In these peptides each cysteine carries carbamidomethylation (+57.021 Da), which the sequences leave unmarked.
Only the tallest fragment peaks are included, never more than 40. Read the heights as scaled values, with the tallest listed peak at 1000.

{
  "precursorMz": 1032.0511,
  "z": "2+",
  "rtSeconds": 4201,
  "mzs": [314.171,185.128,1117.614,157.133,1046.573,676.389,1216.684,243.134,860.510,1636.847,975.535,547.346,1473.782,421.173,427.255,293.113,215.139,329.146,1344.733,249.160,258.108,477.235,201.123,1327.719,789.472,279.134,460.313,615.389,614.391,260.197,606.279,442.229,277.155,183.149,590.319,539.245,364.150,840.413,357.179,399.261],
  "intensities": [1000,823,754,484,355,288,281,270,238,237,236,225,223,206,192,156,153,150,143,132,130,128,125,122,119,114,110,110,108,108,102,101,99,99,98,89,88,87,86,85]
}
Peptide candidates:
  AIEIYEQVAADAIESSLLK | 0.99
Mods: none
Chemical formula: C92H151N21O32
Calculated mass: 2062.0834 Da
Mass error: +2.1 ppm
Cleavages seen: 15 of 18
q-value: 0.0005
Peaks accounted for: 157.133 (a2); 185.128 (b2); 201.123 (internal-SL); 215.139 (internal-IE-28); 243.134 (internal-IE); 249.160 (internal-IY-28); 258.108 (internal-EQ); 260.197 (y2); 277.155 (internal-IY); 293.113 (internal-YE); 314.171 (b3); 329.146 (internal-AADA); 357.179 (internal-EQV); 399.261 (a4); 421.173 (internal-YEQ); 427.255 (b4); 460.313 (y4); 547.346 (y5); 590.319 (b5); 676.389 (y6); 789.472 (y7); 860.510 (y8); 975.535 (y9); 1046.573 (y10); 1117.614 (y11); 1216.684 (y12); 1327.719 (y13-17); 1344.733 (y13); 1473.782 (y14); 1636.847 (y15)

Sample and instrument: Recorded for this sample: organism: Meandrina meandrites; material: coral nubbin (tissue with skeleton). For digestion, trypsin was used. The mass spectrometer was Orbitrap Fusion Lumos.